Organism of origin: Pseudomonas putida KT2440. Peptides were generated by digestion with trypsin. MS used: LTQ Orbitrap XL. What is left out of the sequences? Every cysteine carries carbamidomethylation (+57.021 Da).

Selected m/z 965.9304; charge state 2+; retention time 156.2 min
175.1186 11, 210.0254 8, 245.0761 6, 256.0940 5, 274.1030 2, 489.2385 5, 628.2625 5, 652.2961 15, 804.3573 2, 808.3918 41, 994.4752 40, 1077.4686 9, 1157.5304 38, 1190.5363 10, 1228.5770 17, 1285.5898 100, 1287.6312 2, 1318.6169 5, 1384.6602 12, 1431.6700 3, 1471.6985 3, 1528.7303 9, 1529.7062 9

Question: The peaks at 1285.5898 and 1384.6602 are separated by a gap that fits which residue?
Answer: The separation is 99.0704, consistent with valine (V) at residue mass 99.0684.

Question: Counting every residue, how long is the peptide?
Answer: Residues: 18.

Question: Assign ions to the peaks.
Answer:
175.12	y1
489.24	y4
652.30	y5
808.39	y7
994.48	y8
1157.53	y9
1228.58	y10
1285.59	y11
1384.66	y12
1471.70	y13
1528.73	y14
274.10	b3
256.09	b3-H2O
628.26	b7-H2O
245.08	int(DE)

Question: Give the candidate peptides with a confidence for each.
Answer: {"ASDEGSVGAYWGVYNAER": "secure, 99%"}

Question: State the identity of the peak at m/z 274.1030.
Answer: m/z 274.1030, ion b3, the first 3 residues (ASD), charge 1+.

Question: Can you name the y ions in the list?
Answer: y1, y4, y5, y7, y8, y9, y10, y11, y12, y13 and y14.